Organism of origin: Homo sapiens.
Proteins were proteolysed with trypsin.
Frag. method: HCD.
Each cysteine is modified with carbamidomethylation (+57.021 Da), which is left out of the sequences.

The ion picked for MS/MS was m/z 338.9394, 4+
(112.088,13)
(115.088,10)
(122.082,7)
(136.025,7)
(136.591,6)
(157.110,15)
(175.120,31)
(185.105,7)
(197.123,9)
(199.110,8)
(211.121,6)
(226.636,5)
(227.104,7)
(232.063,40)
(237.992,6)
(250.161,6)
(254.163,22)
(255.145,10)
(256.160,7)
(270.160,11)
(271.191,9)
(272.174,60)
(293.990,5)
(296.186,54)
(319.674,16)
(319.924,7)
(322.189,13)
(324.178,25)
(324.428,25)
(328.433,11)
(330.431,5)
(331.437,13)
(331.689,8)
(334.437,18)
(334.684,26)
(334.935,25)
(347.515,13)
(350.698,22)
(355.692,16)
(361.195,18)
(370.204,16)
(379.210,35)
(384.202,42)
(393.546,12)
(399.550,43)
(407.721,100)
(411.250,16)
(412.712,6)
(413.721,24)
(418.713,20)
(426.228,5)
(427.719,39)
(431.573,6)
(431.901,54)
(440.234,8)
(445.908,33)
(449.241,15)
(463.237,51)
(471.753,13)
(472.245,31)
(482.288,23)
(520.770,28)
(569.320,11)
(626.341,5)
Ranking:
1. RRPEGGGGSARPR - 99%
Mods: none | Explained intensity: 70% | Source protein: Serine/threonine-protein kinase 35 (STK35, Q8TDR2) | Protein's organism: Homo sapiens | Residues the ladder does not order: none
Ion assignments: [(407.72, "y9(2+)"), (272.17, "y2"), (296.19, "b2-NH3"), (463.24, "b10(2+)"), (399.55, "y12(3+)"), (384.20, "b8(2+)"), (427.72, "b9(2+)"), (379.21, "y8(2+)"), (175.12, "y1"), (472.25, "y10(2+)"), (520.77, "y11(2+)"), (334.68, "prec-NH3(4+)"), (334.94, "prec-NH3(4+) M+1"), (482.29, "y4-NH3"), (350.70, "y7(2+)"), (254.16, "y2-H2O"), (418.71, "b9-H2O(2+)"), (361.20, "b11(3+)"), (334.44, "prec-H2O(4+)"), (355.69, "b7(2+)"), (411.25, "y3-NH3"), (370.20, "y8-H2O(2+)"), (157.11, "b2(2+)"), (112.09, "imm R-NH3"), (322.19, "y6(2+)"), (347.52, "y11(3+)"), (393.55, "b12(3+)"), (270.16, "b4(2+)"), (569.32, "y5-NH3"), (255.15, "y2-NH3"), (197.12, "b3-NH3(2+)"), (199.11, "int(PE-CO)"), (227.10, "int(PE)"), (250.16, "y4(2+)"), (136.59, "y2(2+)"), (626.34, "y6-NH3")]